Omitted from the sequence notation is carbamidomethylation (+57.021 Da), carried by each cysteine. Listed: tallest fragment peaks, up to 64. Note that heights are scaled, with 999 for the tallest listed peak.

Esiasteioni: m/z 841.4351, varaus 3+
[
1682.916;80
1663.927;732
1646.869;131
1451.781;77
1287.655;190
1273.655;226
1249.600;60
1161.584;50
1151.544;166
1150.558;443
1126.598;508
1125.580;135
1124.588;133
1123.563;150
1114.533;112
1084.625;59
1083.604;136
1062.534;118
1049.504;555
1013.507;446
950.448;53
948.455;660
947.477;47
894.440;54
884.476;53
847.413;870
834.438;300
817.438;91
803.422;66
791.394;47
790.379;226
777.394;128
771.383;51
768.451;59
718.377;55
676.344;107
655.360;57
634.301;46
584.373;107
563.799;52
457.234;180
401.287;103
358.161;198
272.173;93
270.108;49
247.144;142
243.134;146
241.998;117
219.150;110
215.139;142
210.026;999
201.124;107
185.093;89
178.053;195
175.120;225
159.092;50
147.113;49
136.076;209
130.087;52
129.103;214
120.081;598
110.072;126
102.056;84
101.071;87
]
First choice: IEDVLDKAEIFVTTTGNCDIIR [firm]
Calculated mass: 2521.2734 Da
Bond coverage: 15 of 21
Protein match: Adenosylhomocysteinase (ACA1_054200, L8H6B5)
Location: 308-329
Organism: Acanthamoeba castellanii
Observed mass: 2521.283 Da
Residues the ladder does not order: I1-E2, L5-A8, C18-D19
Fragment matches:
102.06,imm E
120.08,imm F
175.12,y(1)
201.12,int. VT
215.14,a(2)
219.15,int. FV-CO
243.13,b(2)
247.14,int. FV
358.16,b(3)
401.29,y(3)
457.23,b(4)
563.80,b(10)++
676.34,y(5)
790.38,y(6)
847.41,y(7)
884.48,b(8)
948.46,y(8)
1013.51,b(9)
1049.50,y(9)
1126.60,b(10)
1150.56,y(10)
1249.60,y(11)
1273.66,b(11)

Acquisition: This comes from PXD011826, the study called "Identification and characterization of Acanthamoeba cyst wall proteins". Source organism: Acanthamoeba castellanii str. Neff. Conditions of this sample: strain: Neff; material: purified mature cyst walls. Proteins were digested with trypsin.